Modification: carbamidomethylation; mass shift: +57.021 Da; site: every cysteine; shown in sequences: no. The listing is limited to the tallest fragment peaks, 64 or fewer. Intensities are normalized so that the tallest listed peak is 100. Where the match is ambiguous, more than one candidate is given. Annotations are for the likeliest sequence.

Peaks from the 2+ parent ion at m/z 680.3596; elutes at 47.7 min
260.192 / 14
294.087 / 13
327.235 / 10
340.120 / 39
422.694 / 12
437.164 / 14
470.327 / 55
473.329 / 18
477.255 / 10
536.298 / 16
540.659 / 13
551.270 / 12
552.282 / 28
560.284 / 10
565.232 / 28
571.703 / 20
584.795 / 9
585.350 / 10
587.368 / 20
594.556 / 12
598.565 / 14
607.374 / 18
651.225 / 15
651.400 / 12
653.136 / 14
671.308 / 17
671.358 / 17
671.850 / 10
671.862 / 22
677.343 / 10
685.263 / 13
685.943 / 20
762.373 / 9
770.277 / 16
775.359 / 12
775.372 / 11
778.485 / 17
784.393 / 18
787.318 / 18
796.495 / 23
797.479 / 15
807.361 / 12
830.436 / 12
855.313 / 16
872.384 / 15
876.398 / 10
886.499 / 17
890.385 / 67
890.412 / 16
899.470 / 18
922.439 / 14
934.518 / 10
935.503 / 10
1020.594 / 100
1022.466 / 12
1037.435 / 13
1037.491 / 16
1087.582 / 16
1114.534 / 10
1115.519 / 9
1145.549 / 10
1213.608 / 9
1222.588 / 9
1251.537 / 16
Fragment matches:
260.192  y2 +LK
470.327  y4 +PL
585.350  y5 +D
1020.594  y9
340.120  b3 +SDH
437.164  b4 +P
565.232  b5 +Q
775.372  b7 +PI
890.385  b8 +D
1213.608  b11 +PLL
872.384  b8-H2O
671.358  precursor-H2O²⁺
671.850  precursor-NH3²⁺
536.298  PIDPL internal
671.862  precursor-H2O²⁺ M+1
First choice: SDHPQPIDPLLK
Confidence in the match: almost certain
Modified residues: none; Elemental formula: C61H98N16O19; Theoretical neutral mass: 1358.7194 Da; Bond coverage: 7 of 11; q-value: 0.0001; Neutral mass: 1358.705 Da; Residues the ladder does not order: S1-H3, P6-I7, P9-L10

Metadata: The proteins underwent trypsin digestion. Source instrument: timsTOF Pro.